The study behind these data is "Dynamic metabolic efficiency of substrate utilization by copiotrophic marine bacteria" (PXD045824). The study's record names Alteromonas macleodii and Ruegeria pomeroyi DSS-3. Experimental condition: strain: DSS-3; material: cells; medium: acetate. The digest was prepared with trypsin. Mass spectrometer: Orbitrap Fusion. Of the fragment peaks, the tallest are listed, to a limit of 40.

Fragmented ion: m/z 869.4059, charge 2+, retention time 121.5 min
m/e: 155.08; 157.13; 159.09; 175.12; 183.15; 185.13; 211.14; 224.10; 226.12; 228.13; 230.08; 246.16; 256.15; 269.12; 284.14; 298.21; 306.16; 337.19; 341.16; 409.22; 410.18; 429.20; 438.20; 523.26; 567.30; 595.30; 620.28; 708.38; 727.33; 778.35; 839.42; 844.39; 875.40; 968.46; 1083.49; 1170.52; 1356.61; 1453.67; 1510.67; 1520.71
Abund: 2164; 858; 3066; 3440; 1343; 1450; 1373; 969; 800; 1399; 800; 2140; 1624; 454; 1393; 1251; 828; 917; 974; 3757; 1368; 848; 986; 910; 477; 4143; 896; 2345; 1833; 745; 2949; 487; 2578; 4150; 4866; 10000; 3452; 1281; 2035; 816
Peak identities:
y9 1170.52
y8 1083.49
y7 968.46
y4 595.30
y3 409.22
y10 1356.61
y1 175.12
Imm-W 159.09
y6 839.42
y5 708.38
int GP 155.08
y2 246.16
y12 1510.67
y11²⁺ 727.33
int PW-CO 256.15
b2 228.13
int PW 284.14
y11 1453.67
int GPW 341.16
int NGP 269.12
Plausible peptides:
1) LNGPWSDEMLWYAR [99%]
PTMs: none; Monoisotopic mass: 1736.7981 Da; Backbone bonds with an ion: 12 of 13; Protein: Tyrosinase domain protein (SPO1405, Q5LTK9); Residues: 11-24; Observed mass: 1736.797 Da; Order taken from the database: L1-N2